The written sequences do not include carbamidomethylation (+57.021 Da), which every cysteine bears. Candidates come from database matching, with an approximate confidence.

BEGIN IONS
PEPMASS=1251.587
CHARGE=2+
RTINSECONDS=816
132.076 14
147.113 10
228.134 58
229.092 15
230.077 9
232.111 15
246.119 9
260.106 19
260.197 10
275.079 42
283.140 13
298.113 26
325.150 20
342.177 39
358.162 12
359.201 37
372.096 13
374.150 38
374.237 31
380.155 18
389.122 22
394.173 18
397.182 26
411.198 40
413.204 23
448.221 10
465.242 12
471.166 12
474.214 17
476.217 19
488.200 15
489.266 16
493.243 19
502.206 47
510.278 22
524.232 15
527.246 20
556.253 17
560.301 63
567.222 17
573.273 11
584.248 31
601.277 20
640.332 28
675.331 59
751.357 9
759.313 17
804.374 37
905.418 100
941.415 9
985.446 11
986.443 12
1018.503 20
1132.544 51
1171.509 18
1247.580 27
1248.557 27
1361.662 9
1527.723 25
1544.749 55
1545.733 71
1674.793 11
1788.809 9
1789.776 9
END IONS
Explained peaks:
y1 +K: 147.113
y2 +L: 260.197
y3 +N: 374.237
y4 +D: 489.266
y5 +A: 560.301
y6 +D: 675.331
y7 +E: 804.374
y8 +T: 905.418
y9 +I: 1018.503
y10 +N: 1132.544
y11 +D: 1247.580
y14 +PSI: 1544.749
y16 +DE: 1788.809
b2 +LN: 228.134
b3 +N: 342.177
b4 +C: 502.206
b5 +V: 601.277
y14-NH3: 1527.723
b3-NH3: 325.150
b5-NH3: 584.248
a4: 474.214
NN internal: 229.092
DN internal: 230.077
CV-CO internal: 232.111
CV internal: 260.106
NC internal: 275.079
IDE internal: 358.162
NCV internal: 374.150
NNC internal: 389.122
PSID internal: 413.204
PSIDN internal: 527.246
PSIDNI internal: 640.332
Peptide call: LNNCVIDEPSIDNITEDADNLK, 99%
Formula: C103H168N28O42S
Explained intensity: 63%
Cleavages seen: 17 of 21
Observed mass: 2501.159 Da

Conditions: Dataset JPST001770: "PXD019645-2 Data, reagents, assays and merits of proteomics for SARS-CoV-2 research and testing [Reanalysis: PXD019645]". The enzyme used for digestion was trypsin. Spectra were acquired on Orbitrap Fusion Lumos.